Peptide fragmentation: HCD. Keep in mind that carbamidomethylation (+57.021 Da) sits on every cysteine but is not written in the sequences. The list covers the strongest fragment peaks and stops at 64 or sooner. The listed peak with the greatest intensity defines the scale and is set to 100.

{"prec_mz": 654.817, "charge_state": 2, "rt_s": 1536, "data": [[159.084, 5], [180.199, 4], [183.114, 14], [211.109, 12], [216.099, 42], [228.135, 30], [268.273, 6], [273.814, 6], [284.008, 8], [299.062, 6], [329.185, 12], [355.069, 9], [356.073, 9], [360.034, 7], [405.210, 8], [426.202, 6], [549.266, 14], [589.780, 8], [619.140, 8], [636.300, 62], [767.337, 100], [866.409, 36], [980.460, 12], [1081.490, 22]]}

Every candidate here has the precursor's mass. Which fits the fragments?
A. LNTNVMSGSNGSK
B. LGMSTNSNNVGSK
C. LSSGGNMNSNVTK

The answer is A, LNTNVMSGSNGSK. For the b and y ions, the match counts are 9 for A, 0 for B and 0 for C.

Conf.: high
Identified fragments: 405.21 y4 | 549.27 y6 | 636.30 y7 | 767.34 y8 | 866.41 y9 | 980.46 y10 | 1081.49 y11 | 228.14 b2 | 329.19 b3 | 211.11 b2-17 | 426.20 b4-17 | 216.10 int(NT)